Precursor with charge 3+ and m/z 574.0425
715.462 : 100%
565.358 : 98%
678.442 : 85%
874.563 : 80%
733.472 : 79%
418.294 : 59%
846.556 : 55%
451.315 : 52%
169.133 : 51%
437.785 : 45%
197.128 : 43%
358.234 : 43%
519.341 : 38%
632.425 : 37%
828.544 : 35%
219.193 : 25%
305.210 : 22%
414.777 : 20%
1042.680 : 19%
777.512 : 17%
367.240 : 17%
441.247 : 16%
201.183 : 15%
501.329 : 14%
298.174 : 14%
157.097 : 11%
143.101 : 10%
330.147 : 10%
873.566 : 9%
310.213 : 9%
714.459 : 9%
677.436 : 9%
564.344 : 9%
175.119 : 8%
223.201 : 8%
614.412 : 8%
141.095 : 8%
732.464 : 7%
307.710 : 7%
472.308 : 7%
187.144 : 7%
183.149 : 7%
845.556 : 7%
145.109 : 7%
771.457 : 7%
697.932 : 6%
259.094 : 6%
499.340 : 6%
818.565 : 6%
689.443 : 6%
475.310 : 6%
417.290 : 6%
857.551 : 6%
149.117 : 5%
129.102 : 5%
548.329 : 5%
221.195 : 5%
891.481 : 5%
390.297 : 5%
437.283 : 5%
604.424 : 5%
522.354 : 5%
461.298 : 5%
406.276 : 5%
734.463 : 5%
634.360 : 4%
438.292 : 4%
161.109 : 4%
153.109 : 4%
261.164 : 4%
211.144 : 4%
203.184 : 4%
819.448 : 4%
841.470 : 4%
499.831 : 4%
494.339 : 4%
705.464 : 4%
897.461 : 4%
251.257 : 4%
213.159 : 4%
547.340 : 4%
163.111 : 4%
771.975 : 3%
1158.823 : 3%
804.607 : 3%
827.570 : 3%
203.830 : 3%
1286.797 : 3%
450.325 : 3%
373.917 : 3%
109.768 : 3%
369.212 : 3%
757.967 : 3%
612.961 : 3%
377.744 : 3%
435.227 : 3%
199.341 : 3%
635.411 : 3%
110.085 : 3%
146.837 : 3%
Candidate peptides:
1. [iTRAQ8plex]-ITLTLPVLNK[iTRAQ8plex] 99%
Modified residues: an iTRAQ 8-plex tag on the N-terminus and an iTRAQ 8-plex tag on K10 | Error: -3.7 ppm | Protein's organism: Phaeodactylum tricornutum | Order not shown by the fragments: none
Peak labels:
internal PV-CO 169.133
internal LP-CO 183.149
internal PV 197.128
internal LP 211.144
internal VL 213.159
tag ion 305.210
internal LPV 310.213
a(1) 390.297
b(1) 418.294
y(5)++ 437.785
y(1) 451.315
b(2)-H2O 501.329
b(2) 519.341
y(2)-NH3 548.329
y(2) 565.358
b(3)-H2O 614.412
b(3) 632.425
y(3) 678.442
b(4)-H2O 715.462
b(4) 733.472
y(4) 777.512
a(5) 818.565
b(5)-H2O 828.544
b(5) 846.556
y(5) 874.563
b(7) 1042.680

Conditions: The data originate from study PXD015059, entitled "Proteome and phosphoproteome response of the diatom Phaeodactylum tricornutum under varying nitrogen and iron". Biological source: Phaeodactylum tricornutum. Proteolytic enzyme: trypsin. Recorded on LTQ Orbitrap Velos.